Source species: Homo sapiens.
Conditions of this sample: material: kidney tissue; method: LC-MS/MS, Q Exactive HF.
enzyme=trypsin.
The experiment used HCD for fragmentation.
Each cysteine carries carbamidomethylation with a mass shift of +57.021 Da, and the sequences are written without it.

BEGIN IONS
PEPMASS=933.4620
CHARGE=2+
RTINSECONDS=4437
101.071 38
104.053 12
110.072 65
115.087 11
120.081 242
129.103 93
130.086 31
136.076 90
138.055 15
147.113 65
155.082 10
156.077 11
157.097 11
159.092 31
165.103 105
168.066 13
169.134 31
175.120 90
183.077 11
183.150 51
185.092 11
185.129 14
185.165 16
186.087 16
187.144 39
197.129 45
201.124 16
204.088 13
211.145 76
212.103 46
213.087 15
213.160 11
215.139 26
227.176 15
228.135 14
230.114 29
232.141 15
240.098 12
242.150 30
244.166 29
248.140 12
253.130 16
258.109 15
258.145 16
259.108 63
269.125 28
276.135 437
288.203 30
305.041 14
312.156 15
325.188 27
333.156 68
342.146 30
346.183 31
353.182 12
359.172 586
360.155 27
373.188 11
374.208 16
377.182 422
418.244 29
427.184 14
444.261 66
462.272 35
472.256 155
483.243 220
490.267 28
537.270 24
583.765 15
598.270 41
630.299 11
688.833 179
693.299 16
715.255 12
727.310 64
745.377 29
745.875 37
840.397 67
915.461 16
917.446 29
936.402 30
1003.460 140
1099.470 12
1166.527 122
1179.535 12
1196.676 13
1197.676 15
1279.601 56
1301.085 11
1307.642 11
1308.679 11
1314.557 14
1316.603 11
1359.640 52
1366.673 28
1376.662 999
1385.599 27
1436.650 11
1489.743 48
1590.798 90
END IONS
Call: FQTIPLYYIEDHNGR
Match confidence: very strong, 99%
Calculated monoisotopic mass: 1864.9108 Da
Precursor error: -0.7 ppm
Source protein: Ribosome biogenesis protein BMS1 homolog (BMS1, Q14692)
Residues: 951-965
Species: Homo sapiens
Annotation: {"175.120": "y1", "232.141": "y2", "346.183": "y3", "483.243": "y4", "598.270": "y5", "727.310": "y6", "840.397": "y7", "1003.460": "y8", "1166.527": "y9", "583.765": "y9^2+", "1279.601": "y10", "1376.662": "y11", "688.833": "y11^2+", "1489.743": "y12", "745.377": "y12^2+", "1590.798": "y13", "276.135": "b2", "377.182": "b3", "490.267": "b4", "1359.640": "y11-NH3", "259.108": "b2-NH3", "359.172": "b3-H2O", "360.155": "b3-NH3", "472.256": "b4-H2O", "248.140": "a2", "462.272": "a4", "183.150": "int. IP-CO", "187.144": "int. TI-CO", "197.129": "int. TI-H2O", "211.145": "int. IP", "212.103": "int. QT-H2O", "215.139": "int. TI", "230.114": "int. QT", "374.208": "int. PLY", "537.270": "int. PLYY", "101.071": "Imm-Q", "110.072": "Imm-H", "120.081": "Imm-F", "136.076": "Imm-Y", "745.875": "y12^2+ iso1"}